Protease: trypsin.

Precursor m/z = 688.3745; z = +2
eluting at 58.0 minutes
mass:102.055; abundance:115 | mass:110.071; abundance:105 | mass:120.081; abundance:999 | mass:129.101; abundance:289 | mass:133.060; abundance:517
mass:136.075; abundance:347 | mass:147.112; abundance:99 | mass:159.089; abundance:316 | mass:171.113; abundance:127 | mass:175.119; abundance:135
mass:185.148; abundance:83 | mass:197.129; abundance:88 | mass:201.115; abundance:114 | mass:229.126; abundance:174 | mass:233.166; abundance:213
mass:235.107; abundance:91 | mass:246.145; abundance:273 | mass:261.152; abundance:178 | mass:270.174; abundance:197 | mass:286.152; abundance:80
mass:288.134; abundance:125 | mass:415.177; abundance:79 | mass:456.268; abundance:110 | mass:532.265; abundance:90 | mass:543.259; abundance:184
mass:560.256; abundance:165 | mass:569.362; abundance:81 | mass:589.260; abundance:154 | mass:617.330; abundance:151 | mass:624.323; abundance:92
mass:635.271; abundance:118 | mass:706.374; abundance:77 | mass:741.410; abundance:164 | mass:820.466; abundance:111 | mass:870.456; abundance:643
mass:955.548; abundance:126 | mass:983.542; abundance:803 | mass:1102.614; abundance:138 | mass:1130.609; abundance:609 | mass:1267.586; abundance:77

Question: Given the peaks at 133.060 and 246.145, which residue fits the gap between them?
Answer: That is a gap of 113.085, so it matches leucine or isoleucine (L/I) (residue mass 113.084).

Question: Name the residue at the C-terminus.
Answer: Asparagine, i.e. N.

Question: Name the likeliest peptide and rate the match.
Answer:
  KLDVLGDEIFIN | 98%

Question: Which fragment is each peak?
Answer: E immonium = 102.055, F immonium = 120.081, y1 = 133.060, int. LG = 171.113, y2 = 246.145, b5 = 569.362, y5-H2O = 617.330, b7 = 741.410, b8 = 870.456, a9 = 955.548, b9 = 983.542, a10 = 1102.614, b10 = 1130.609

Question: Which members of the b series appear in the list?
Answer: b5, b7, b8, b9 and b10.

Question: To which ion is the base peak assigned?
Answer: m/z 120.081 is F immonium: the immonium ion of phenylalanine.

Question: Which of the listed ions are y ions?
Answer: y1 and y2.